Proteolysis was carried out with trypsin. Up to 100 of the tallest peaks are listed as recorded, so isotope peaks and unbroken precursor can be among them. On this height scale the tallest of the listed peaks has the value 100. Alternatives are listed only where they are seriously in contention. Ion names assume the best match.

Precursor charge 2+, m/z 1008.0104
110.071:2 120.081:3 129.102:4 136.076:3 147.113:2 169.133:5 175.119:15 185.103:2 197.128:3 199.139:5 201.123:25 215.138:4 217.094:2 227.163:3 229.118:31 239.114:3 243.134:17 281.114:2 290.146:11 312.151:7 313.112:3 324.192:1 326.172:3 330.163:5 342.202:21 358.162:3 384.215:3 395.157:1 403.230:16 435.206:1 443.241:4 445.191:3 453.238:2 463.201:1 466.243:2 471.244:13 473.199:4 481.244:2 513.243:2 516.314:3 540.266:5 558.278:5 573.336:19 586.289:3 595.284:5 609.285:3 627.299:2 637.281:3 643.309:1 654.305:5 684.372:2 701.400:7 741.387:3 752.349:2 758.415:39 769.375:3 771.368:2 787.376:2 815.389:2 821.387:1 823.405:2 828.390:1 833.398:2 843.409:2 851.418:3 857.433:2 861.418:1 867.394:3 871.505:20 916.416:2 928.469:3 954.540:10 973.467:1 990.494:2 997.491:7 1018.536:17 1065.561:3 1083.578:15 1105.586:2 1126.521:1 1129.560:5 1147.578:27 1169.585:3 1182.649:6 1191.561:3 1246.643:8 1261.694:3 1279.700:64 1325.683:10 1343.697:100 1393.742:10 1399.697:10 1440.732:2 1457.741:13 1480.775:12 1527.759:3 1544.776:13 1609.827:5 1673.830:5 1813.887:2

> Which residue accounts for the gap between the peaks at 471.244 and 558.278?
The interval measures 87.034 and matches serine (S), residue mass 87.032.

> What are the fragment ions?
* 175.119 = y1
* 290.146 = y2
* 403.230 = y3
* 516.314 = y4
* 573.336 = y5
* 701.400 = y6
* 758.415 = y7
* 871.505 = y8
* 1018.536 = y9
* 1147.578 = y10
* 1246.643 = y11
* 1343.697 = y12
* 1457.741 = y13
* 1544.776 = y14
* 1673.830 = y15
* 229.118 = b2
* 342.202 = b3
* 471.244 = b4
* 558.278 = b5
* 769.375 = b7
* 997.491 = b9
* 684.372 = y6-NH3
* 741.387 = y7-NH3
* 954.540 = y9-CH4SO
* 1083.578 = y10-CH4SO
* 1129.560 = y10-H2O
* 1182.649 = y11-CH4SO
* 1279.700 = y12-CH4SO
* 1325.683 = y12-H2O
* 1393.742 = y13-CH4SO
* 1480.775 = y14-CH4SO
* 1527.759 = y14-NH3
* 1609.827 = y15-CH4SO
* 324.192 = b3-H2O
* 453.238 = b4-H2O
* 540.266 = b5-H2O
* 654.305 = b6-H2O
* 752.349 = b7-NH3
* 851.418 = b8-NH3
* 201.123 = a2
* 169.133 = int(PV-CO)
* 197.128 = int(PV)
* 215.138 = int(IE-CO)
* 243.134 = int(IE)
* 326.172 = int(PVE)
* 330.163 = int(IES)
* 586.289 = int(PVEM(ox)L)
* 643.309 = int(PVEM(ox)LG)

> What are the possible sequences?
DIIESNPVEM(ox)LGQGIIDR
Match confidence: 0.99

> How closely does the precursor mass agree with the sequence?
Computed m/z 1008.0093, giving +1.1 ppm error.

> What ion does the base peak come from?
Assignment for m/z 1343.697: y12, i.e. the last 12 residues (PVEMLGQGIIDR), charge 1+.